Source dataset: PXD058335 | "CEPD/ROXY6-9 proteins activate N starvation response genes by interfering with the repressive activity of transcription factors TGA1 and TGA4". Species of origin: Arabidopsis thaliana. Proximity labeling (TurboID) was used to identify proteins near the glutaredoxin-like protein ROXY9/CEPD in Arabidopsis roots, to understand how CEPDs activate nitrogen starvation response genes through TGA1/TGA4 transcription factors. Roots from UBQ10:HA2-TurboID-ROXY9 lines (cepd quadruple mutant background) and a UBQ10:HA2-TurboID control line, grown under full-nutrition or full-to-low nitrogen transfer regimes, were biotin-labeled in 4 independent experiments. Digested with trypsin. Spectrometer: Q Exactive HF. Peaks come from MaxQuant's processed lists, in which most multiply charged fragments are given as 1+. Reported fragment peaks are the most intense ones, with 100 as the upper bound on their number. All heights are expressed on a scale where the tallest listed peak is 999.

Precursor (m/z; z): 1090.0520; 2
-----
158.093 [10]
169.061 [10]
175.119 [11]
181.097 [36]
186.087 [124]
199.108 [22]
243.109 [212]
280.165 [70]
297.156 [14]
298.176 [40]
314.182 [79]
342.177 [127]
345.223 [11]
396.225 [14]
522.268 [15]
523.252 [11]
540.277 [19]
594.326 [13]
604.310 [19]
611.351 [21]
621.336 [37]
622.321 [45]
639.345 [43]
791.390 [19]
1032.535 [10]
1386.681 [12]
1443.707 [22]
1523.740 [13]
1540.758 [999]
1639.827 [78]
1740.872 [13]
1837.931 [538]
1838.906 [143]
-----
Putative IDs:
#1 NAGVPTVPGSD[Dehydrated]GLLQSTEEAVR: 0.80
#2 NAGVPTVPGS[Dehydrated]DGLLQSTEEAVR: 0.05
The peaks do not settle the modification site.
Precursor neutral mass: 2178.089 Da
Peak labels, taking the likeliest candidate: {"y1": 175.119, "y3": 345.223, "y7": 791.390, "y9": 1032.535, "y13": 1386.681, "y14": 1443.707, "y15": 1540.758, "y16": 1639.827, "y17": 1740.872, "y18": 1837.931, "b2": 186.087, "b3": 243.109, "b4": 342.177, "b6": 540.277, "b7": 639.345, "y15-NH3": 1523.740, "b2-NH3": 169.061, "b6-H2O": 522.268, "b6-NH3": 523.252, "b7-H2O": 621.336, "b7-NH3": 622.321, "a2": 158.093, "a4": 314.182, "a7": 611.351, "int. PT-H2O": 181.097, "int. PT": 199.108, "int. VPT-H2O": 280.165, "int. VPT": 298.176}